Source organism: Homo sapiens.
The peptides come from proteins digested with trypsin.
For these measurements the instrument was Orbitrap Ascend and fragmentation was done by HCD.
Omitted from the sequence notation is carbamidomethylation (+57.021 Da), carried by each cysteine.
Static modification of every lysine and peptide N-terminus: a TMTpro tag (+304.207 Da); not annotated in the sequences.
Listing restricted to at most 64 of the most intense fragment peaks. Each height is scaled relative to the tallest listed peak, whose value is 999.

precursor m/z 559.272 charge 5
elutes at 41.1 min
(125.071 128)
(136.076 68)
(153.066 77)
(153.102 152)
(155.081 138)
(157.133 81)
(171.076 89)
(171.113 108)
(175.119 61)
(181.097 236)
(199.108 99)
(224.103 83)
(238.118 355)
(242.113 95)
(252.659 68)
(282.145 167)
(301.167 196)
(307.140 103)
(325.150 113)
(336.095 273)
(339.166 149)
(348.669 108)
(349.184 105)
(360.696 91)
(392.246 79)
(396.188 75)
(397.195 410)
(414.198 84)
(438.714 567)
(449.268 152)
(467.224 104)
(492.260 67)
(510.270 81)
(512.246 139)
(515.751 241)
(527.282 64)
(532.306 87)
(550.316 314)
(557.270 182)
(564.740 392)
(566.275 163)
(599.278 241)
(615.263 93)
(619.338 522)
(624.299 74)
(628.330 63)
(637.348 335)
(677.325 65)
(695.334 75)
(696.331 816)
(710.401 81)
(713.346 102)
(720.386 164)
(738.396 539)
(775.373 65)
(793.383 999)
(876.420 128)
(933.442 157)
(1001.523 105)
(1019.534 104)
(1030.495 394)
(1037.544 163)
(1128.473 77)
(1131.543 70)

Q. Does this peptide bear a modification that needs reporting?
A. Yes. Modification list: phosphorylation on T18.

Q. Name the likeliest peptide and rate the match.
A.
- SGTSTPTTPGSTAITPGT(ph)PPSYSSR (high, 99%)

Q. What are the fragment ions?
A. 136.08 (immonium Y); 155.08 (int(PG)); 171.11 (int(TP-28)); 175.12 (y1); 181.10 (int(TP-18)); 199.11 (int(TP)); 224.10 (int(PGS-18)); 242.11 (int(PGS)); 282.15 (int(PPS)); 336.10 (int(PGT(ph))); 348.67 (y6^2+); 349.18 (y3); 392.25 (b1); 397.20 (y7^2+); 414.20 (int(PGSTA)); 438.71 (y8-98^2+); 449.27 (b2); 467.22 (y9-98^2+); 512.25 (y4); 515.75 (y10-98^2+); 527.28 (int(PGSTAI)); 532.31 (b3-18); 550.32 (b3); 564.74 (y10^2+); 566.28 (y11-98^2+); 599.28 (y5); 615.26 (y11^2+); 619.34 (b4-18); 637.35 (b4); 696.33 (y6); 710.40 (a5); 720.39 (b5-18); 738.40 (b5); 775.37 (y7-18); 793.38 (y7); 876.42 (y8-98); 933.44 (y9-98); 1019.53 (b8-18); 1030.50 (y10-98); 1037.54 (b8); 1128.47 (y10); 1131.54 (y11-98)

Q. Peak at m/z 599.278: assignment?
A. At m/z 599.278 the ion is y5, which denotes the last 5 residues (SYSSR), charge 1+.

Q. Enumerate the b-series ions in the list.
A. b1, b2, b3, b4, b5 and b8.

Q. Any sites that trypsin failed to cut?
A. No, none.